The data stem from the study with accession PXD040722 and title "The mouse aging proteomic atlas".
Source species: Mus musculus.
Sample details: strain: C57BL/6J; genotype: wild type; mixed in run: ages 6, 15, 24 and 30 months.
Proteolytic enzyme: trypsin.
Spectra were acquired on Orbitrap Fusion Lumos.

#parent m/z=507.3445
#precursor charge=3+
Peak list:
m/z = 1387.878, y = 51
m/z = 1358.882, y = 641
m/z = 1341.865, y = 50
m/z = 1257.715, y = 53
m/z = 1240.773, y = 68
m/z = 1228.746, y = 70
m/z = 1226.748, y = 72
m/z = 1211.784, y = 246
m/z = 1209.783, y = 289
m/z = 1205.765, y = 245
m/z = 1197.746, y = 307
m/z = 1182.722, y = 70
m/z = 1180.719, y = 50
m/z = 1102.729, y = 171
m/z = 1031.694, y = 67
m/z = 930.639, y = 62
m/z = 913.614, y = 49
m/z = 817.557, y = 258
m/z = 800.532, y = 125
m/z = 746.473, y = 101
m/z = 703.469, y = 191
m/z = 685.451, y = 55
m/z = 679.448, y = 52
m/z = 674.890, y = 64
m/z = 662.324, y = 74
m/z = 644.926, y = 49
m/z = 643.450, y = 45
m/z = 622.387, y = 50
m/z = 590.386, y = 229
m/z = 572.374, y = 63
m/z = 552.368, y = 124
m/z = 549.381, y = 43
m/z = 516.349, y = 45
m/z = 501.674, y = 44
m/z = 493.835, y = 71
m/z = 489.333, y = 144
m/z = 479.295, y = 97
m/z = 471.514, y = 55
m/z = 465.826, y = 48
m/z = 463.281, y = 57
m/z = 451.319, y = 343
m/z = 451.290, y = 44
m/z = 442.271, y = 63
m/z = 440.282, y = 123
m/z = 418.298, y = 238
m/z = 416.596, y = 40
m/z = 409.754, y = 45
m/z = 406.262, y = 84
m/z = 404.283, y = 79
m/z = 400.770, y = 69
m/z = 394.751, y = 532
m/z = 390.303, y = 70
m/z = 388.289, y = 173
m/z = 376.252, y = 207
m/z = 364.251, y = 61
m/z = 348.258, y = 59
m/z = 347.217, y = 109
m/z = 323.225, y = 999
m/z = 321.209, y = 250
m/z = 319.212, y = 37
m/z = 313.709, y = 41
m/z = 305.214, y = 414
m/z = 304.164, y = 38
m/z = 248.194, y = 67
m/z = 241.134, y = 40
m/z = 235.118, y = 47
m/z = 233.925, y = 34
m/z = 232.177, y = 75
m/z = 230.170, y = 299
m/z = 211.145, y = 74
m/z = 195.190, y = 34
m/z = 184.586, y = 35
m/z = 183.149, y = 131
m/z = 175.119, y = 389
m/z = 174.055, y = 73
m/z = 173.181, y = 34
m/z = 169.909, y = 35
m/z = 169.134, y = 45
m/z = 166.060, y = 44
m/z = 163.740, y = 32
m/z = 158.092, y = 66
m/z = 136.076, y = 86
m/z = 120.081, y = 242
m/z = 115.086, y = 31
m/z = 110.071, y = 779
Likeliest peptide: [TMTpro]-LATLPLK[TMTpro]R
Probability: 0.99
Calculated monoisotopic mass: 1519.0107 Da; Precursor error: +0.7 ppm; Backbone bonds with an ion: 7 of 7; Species: Mus musculus; Neutral mass: 1519.012 Da; Residues the ladder does not order: none
Annotated peaks:
175.119,y1
817.557,y4
930.639,y5
465.826,y5 2+
1031.694,y6
516.349,y6 2+
1102.729,y7
418.298,b1
489.333,b2
590.386,b3
703.469,b4
800.532,b5
913.614,b6
158.092,y1-NH3
400.770,y4-NH3 2+
572.374,b3-H2O
685.451,b4-H2O
390.303,a1
501.674,precursor-NH3 3+
643.450,int PLK[TMTpro]
305.214,cleaved tag